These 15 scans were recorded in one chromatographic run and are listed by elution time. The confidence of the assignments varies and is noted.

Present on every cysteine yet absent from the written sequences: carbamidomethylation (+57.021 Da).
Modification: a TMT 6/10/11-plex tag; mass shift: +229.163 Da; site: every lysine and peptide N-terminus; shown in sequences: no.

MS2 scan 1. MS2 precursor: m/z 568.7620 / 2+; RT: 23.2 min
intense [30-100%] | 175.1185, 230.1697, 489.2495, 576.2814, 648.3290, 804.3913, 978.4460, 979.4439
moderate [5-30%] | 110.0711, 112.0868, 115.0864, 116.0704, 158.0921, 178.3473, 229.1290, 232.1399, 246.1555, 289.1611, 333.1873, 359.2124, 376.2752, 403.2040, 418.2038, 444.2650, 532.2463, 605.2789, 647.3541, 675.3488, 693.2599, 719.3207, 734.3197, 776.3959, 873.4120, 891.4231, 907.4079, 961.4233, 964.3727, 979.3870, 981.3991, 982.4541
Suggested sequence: MEDENNR (95%)
Mass error: -3.2 ppm; Bond coverage: 4 of 6; Order not shown by the fragments: M1-D3
Peak assignments: y(1) at 175.1185; y(2) at 289.1611; y(3) at 403.2040; y(4) at 532.2463; b(3) at 605.2789; b(4) at 734.3197; y(1)-NH3 at 158.0921; Imm-R-NH3 at 112.0868; cleaved tag at 230.1697

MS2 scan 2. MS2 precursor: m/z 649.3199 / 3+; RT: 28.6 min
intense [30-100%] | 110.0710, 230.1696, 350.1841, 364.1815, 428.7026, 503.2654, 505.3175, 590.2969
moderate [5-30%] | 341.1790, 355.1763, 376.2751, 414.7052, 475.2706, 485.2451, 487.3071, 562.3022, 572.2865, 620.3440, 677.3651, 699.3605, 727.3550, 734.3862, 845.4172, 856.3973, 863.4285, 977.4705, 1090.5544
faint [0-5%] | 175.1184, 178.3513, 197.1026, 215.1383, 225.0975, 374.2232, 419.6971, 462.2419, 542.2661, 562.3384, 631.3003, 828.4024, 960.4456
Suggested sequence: GSESHELNEGGDEK (99%)
Mass error: -2.7 ppm; Bond coverage: 12 of 13; Order not shown by the fragments: G1-S2
Peak assignments: y(1) at 376.2751; y(2) at 505.3175; y(3) at 620.3440; y(4) at 677.3651; y(5) at 734.3862; y(6) at 863.4285; y(7) at 977.4705; y(8) at 1090.5544; b(2) at 374.2232; b(3) at 503.2654; b(4) at 590.2969; b(5) at 727.3550; b(5)^2+ at 364.1815; b(6) at 856.3973; b(6)^2+ at 428.7026; b(7)^2+ at 485.2451; b(8)^2+ at 542.2661; y(2)-H2O at 487.3071; y(6)-H2O at 845.4172; y(7)-NH3 at 960.4456; b(4)-H2O at 572.2865; b(5)-H2O^2+ at 355.1763; b(6)-H2O^2+ at 419.6971; a(3) at 475.2706; a(4) at 562.3022; a(5) at 699.3605; a(6) at 828.4024; SH-CO internal at 197.1026; SH internal at 225.0975; Imm-H at 110.0710; cleaved tag at 230.1696

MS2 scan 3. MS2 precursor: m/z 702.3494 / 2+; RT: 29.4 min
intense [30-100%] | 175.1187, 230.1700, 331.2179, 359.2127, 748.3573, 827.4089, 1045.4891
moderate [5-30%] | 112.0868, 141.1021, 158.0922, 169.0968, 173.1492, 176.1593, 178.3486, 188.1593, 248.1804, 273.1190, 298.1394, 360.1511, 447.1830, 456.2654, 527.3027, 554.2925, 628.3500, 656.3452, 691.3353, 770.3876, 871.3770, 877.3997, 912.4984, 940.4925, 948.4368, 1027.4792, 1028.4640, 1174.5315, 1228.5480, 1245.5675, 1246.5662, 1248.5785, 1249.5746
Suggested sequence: EPAEGGGLSSDR (99%)
Mass error: -3.5 ppm; Bond coverage: 9 of 11; Order not shown by the fragments: S9-D11
Peak assignments: y(1) at 175.1187; y(7) at 691.3353; y(8) at 748.3573; y(9) at 877.3997; y(10) at 948.4368; y(11) at 1045.4891; b(1) at 359.2127; b(2) at 456.2654; b(3) at 527.3027; b(4) at 656.3452; b(6) at 770.3876; b(7) at 827.4089; b(8) at 940.4925; y(1)-NH3 at 158.0922; y(2)-NH3 at 273.1190; y(3)-NH3 at 360.1511; y(4)-NH3 at 447.1830; y(11)-H2O at 1027.4792; y(11)-NH3 at 1028.4640; a(1) at 331.2179; a(4) at 628.3500; a(8) at 912.4984; PA-CO internal at 141.1021; PA internal at 169.0968; PAE internal at 298.1394; Imm-R-NH3 at 112.0868; cleaved tag at 230.1700

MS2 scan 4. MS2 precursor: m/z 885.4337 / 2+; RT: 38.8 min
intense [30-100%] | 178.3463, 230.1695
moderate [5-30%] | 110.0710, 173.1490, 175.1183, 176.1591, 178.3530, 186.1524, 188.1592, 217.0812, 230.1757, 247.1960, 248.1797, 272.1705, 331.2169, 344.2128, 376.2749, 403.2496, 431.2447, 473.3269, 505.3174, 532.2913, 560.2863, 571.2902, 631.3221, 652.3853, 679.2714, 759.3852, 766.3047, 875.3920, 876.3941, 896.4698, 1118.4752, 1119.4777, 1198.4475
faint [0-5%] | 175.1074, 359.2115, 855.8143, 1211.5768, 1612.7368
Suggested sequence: NSEAEDQDFEK (99%)
Mass error: +0.4 ppm; Bond coverage: 8 of 10; Order not shown by the fragments: E5-D6, Q7-D8
Peak assignments: y(1) at 376.2749; y(2) at 505.3174; y(3) at 652.3853; b(1) at 344.2128; b(2) at 431.2447; b(3) at 560.2863; b(4) at 631.3221; b(6) at 875.3920; b(8) at 1118.4752; a(2) at 403.2496; a(3) at 532.2913; cleaved tag at 230.1695

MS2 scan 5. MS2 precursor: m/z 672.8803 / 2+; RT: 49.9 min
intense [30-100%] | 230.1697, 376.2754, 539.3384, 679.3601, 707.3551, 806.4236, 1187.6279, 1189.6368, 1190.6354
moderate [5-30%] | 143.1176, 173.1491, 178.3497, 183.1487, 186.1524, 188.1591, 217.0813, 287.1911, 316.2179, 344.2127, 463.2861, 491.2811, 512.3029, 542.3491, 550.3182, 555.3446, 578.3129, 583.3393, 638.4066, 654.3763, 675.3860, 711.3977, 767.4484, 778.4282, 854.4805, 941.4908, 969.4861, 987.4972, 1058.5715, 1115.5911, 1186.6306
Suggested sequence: GGFSEVYK (99%)
Mass error: -2.3 ppm; Bond coverage: 7 of 7; Order not shown by the fragments: none
Peak assignments: y(1) at 376.2754; y(2) at 539.3384; y(3) at 638.4066; y(4) at 767.4484; y(5) at 854.4805; y(7) at 1058.5715; b(1) at 287.1911; b(2) at 344.2127; b(3) at 491.2811; b(4) at 578.3129; b(5) at 707.3551; b(6) at 806.4236; b(7) at 969.4861; a(2) at 316.2179; a(3) at 463.2861; a(4) at 550.3182; a(5) at 679.3601; a(6) at 778.4282; a(7) at 941.4908; SE internal at 217.0813; cleaved tag at 230.1697

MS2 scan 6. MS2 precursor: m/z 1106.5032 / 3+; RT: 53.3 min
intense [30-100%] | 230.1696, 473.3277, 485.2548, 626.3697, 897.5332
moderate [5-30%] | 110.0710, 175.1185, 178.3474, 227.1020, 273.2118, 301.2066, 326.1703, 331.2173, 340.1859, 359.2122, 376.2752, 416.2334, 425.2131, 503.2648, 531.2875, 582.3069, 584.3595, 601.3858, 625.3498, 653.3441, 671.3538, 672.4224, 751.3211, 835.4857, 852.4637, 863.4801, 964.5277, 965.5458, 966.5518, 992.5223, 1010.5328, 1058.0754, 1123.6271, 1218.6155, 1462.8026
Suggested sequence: APLDPELHQESDM(ox)EFNNTTQEDVQER (60%)
Peak assignments: y(1) at 175.1185; y(4) at 531.2875; b(1) at 301.2066; b(4) at 626.3697; b(6) at 852.4637; b(7) at 965.5458; b(10)-H2O^2+ at 671.3538; a(1) at 273.2118; PLD internal at 326.1703; PEL internal at 340.1859; Imm-H at 110.0710; cleaved tag at 230.1696; b(7) iso1 at 966.5518

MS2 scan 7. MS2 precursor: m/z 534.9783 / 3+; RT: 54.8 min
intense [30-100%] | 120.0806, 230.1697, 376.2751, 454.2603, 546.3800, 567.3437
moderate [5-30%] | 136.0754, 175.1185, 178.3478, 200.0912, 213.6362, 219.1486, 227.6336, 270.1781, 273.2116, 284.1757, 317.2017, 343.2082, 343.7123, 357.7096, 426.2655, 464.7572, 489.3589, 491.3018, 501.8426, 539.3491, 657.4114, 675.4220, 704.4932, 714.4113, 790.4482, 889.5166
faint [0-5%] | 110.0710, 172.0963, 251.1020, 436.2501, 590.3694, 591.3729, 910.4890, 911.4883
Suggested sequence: SHLFVDEGLK (99%)
Mass error: -3.3 ppm; Bond coverage: 9 of 9; Order not shown by the fragments: none
Peak assignments: y(1) at 376.2751; y(2) at 489.3589; y(3) at 546.3800; y(4) at 675.4220; y(5) at 790.4482; y(6) at 889.5166; b(1) at 317.2017; b(2) at 454.2603; b(2)^2+ at 227.6336; b(3) at 567.3437; b(3)^2+ at 284.1757; b(4) at 714.4113; b(4)^2+ at 357.7096; b(6)^2+ at 464.7572; y(4)-H2O at 657.4114; b(2)-H2O at 436.2501; b(6)-H2O at 910.4890; a(2) at 426.2655; a(3) at 539.3491; Imm-H at 110.0710; Imm-F at 120.0806; cleaved tag at 230.1697

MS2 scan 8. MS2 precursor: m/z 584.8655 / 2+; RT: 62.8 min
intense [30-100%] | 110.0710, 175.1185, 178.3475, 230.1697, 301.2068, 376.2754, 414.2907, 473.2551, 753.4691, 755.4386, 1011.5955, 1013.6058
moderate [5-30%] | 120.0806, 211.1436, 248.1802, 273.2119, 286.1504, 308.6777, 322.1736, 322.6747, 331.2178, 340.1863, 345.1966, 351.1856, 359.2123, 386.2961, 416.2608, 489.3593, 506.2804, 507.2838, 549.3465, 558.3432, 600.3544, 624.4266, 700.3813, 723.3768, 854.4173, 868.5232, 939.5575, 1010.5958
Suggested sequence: ALPLELQR (98%)
Mass error: -1.2 ppm; Bond coverage: 5 of 7; Order not shown by the fragments: P3-L4, L6-Q7
Peak assignments: y(1) at 175.1185; y(3) at 416.2608; y(6) at 755.4386; y(7) at 868.5232; b(1) at 301.2068; b(2) at 414.2907; b(4) at 624.4266; b(5) at 753.4691; y(2)-NH3 at 286.1504; a(1) at 273.2119; a(2) at 386.2961; PLE-H2O internal at 322.1736; PLE internal at 340.1863; cleaved tag at 230.1697

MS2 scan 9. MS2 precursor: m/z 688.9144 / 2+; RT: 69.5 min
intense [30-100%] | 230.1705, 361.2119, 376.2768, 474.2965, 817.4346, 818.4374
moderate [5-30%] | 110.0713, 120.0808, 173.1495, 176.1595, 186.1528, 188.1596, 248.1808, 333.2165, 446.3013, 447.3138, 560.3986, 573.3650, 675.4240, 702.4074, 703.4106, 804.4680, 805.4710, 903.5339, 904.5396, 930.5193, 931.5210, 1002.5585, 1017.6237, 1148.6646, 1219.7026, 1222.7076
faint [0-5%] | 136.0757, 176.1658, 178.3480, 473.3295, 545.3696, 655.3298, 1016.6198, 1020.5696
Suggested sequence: MLVEDIAK (99%)
Mass error: -0.6 ppm; Bond coverage: 7 of 7; Order not shown by the fragments: none
Peak assignments: y(1) at 376.2768; y(2) at 447.3138; y(3) at 560.3986; y(4) at 675.4240; y(5) at 804.4680; y(6) at 903.5339; y(7) at 1016.6198; b(1) at 361.2119; b(2) at 474.2965; b(3) at 573.3650; b(4) at 702.4074; b(5) at 817.4346; b(6) at 930.5193; a(1) at 333.2165; a(2) at 446.3013; a(3) at 545.3696; cleaved tag at 230.1705

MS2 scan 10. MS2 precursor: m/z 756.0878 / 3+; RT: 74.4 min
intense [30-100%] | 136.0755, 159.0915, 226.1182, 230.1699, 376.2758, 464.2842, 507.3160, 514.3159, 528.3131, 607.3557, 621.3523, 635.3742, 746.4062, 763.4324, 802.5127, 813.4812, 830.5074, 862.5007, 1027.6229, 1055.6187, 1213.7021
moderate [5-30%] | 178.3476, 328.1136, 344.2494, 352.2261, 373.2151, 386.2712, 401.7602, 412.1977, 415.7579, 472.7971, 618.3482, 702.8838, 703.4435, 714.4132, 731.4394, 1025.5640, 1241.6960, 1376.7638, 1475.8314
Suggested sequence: RPTFVPQWYVQQMK (99%)
Mass error: -3.6 ppm; Bond coverage: 11 of 13; Order not shown by the fragments: P2-F4
Peak assignments: y(1) at 376.2758; y(2) at 507.3160; y(3) at 635.3742; y(4) at 763.4324; y(5) at 862.5007; y(6) at 1025.5640; b(1) at 386.2712; b(4) at 731.4394; b(5) at 830.5074; b(5)^2+ at 415.7579; b(6)^2+ at 464.2842; b(7) at 1055.6187; b(7)^2+ at 528.3131; b(8) at 1241.6960; b(8)^2+ at 621.3523; b(9)^2+ at 702.8838; y(3)-NH3 at 618.3482; y(4)-NH3 at 746.4062; b(4)-NH3 at 714.4132; b(5)-NH3 at 813.4812; a(4) at 703.4435; a(5) at 802.5127; a(7) at 1027.6229; a(8) at 1213.7021; PQ internal at 226.1182; PQW internal at 412.1977; Imm-Y at 136.0755; Imm-W at 159.0915; cleaved tag at 230.1699

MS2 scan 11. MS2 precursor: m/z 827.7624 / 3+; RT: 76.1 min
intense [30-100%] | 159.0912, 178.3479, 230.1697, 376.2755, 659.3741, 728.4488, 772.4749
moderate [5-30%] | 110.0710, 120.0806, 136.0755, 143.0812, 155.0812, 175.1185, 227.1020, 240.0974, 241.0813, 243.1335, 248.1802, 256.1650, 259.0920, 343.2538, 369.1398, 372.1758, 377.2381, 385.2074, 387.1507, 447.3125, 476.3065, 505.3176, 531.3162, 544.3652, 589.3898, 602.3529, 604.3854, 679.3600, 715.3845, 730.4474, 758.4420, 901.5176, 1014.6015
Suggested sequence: LGMAGVPEDGEQPGWPSPAK (90%)
Mass error: -4.9 ppm; Bond coverage: 9 of 19; Order not shown by the fragments: G2-M3, P7-W15, P16-S17
Peak assignments: y(1) at 376.2755; y(2) at 447.3125; y(3) at 544.3652; y(5) at 728.4488; b(1) at 343.2538; b(3) at 531.3162; b(4) at 602.3529; b(5) at 659.3741; b(6) at 758.4420; a(6) at 730.4474; Imm-W at 159.0912; cleaved tag at 230.1697

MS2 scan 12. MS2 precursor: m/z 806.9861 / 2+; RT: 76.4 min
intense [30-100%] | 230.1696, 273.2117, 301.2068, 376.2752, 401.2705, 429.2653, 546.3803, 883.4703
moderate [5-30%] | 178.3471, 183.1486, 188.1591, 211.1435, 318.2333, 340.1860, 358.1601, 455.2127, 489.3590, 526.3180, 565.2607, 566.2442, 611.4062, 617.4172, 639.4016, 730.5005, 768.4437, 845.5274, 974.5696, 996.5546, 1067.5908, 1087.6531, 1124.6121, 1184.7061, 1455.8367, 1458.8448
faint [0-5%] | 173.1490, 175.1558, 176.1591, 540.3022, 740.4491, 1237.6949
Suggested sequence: AQPLEDLAGLK (99%)
Mass error: -1.6 ppm; Bond coverage: 10 of 10; Order not shown by the fragments: none
Peak assignments: y(1) at 376.2752; y(2) at 489.3590; y(3) at 546.3803; y(4) at 617.4172; y(5) at 730.5005; y(6) at 845.5274; y(7) at 974.5696; y(8) at 1087.6531; y(9) at 1184.7061; b(1) at 301.2068; b(2) at 429.2653; b(3) at 526.3180; b(4) at 639.4016; b(5) at 768.4437; b(6) at 883.4703; b(7) at 996.5546; b(8) at 1067.5908; b(9) at 1124.6121; b(10) at 1237.6949; a(1) at 273.2117; a(2) at 401.2705; a(4) at 611.4062; a(5) at 740.4491; PL-CO internal at 183.1486; PL internal at 211.1435; PLE internal at 340.1860; LED internal at 358.1601; PLED internal at 455.2127; cleaved tag at 230.1696

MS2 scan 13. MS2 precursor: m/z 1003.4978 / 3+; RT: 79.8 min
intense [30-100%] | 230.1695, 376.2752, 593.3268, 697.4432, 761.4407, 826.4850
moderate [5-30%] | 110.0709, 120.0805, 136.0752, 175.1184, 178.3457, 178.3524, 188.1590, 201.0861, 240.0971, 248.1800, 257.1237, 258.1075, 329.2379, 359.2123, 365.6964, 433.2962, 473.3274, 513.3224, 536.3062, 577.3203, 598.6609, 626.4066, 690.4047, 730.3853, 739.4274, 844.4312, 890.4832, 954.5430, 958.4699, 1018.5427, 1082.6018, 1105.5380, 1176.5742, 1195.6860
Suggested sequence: M(ox)LSLAEQQLVDCAQAFNNHGCK (99%)
Mass error: -0.1 ppm; Bond coverage: 13 of 21; Order not shown by the fragments: M1-S3, Q8-Q14
Peak assignments: y(1) at 376.2752; y(2) at 536.3062; y(3) at 593.3268; y(4) at 730.3853; y(4)^2+ at 365.6964; y(5) at 844.4312; y(6) at 958.4699; y(7) at 1105.5380; y(8) at 1176.5742; b(3) at 577.3203; b(4) at 690.4047; b(5) at 761.4407; b(6) at 890.4832; b(7) at 1018.5427; b(3)-CH4SO at 513.3224; b(4)-CH4SO at 626.4066; b(5)-CH4SO at 697.4432; b(6)-CH4SO at 826.4850; b(7)-CH4SO at 954.5430; b(8)-CH4SO at 1082.6018; b(9)-CH4SO at 1195.6860; AE internal at 201.0861; EQ-H2O internal at 240.0971; QQ internal at 257.1237; EQ internal at 258.1075; Imm-H at 110.0709; Imm-F at 120.0805; cleaved tag at 230.1695

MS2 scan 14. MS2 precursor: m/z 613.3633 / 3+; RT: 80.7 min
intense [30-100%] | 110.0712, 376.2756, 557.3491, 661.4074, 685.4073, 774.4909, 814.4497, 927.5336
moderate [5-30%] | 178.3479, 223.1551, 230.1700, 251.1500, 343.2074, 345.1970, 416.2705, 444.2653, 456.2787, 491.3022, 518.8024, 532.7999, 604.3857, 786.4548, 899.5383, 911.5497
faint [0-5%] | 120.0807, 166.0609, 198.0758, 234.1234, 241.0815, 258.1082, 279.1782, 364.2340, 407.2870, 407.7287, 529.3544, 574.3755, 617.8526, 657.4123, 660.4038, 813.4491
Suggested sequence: DVIQELHLGLDK (80%); else DVIQELHIGLDK (15%)
Peak assignments (first sequence): y(1) at 376.2756; y(2) at 491.3022; y(3) at 604.3857; y(4) at 661.4074; y(5) at 774.4909; y(6) at 911.5497; y(6)^2+ at 456.2787; b(1) at 345.1970; b(2) at 444.2653; b(3) at 557.3491; b(4) at 685.4073; b(5) at 814.4497; b(6) at 927.5336; b(7)^2+ at 532.7999; b(9)^2+ at 617.8526; a(2) at 416.2705; a(3) at 529.3544; a(4) at 657.4123; a(5) at 786.4548; a(6) at 899.5383; LH-CO internal at 223.1551; LH internal at 251.1500; QE internal at 258.1082; LHL internal at 364.2340; Imm-H at 110.0712; cleaved tag at 230.1700

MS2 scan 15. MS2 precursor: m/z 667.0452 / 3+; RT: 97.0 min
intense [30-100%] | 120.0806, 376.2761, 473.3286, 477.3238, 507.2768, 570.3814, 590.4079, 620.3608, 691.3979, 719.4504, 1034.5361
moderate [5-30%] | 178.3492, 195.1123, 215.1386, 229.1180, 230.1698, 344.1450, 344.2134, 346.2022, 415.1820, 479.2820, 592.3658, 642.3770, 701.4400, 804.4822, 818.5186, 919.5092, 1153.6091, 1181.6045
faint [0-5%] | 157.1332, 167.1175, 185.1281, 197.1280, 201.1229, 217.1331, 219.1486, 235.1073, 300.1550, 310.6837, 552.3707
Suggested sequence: NYIALDDFVEITK (45%); else NYIALDDFVELTK (45%)
Peak assignments (first sequence): y(1) at 376.2761; y(2) at 477.3238; y(3) at 590.4079; y(4) at 719.4504; y(5) at 818.5186; b(1) at 344.2134; b(2) at 507.2768; b(3) at 620.3608; b(4) at 691.3979; b(5) at 804.4822; b(6) at 919.5092; b(7) at 1034.5361; b(8) at 1181.6045; y(4)-H2O at 701.4400; a(2) at 479.2820; a(3) at 592.3658; a(8) at 1153.6091; IA-CO internal at 157.1332; IA internal at 185.1281; IT-H2O internal at 197.1280; LD-CO internal at 201.1229; IT internal at 215.1386; LD internal at 229.1180; ALD internal at 300.1550; LDD internal at 344.1450; ALDD internal at 415.1820; Imm-F at 120.0806; cleaved tag at 230.1698

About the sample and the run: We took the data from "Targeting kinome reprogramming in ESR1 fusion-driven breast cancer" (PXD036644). Species in the dataset: Homo sapiens and Mus musculus. Sample conditions: material: patient-derived xenograft tumor; clinical group: ER-positive breast cancer; fraction: 04. Digestion protease: trypsin. Setup: LTQ Orbitrap, HCD.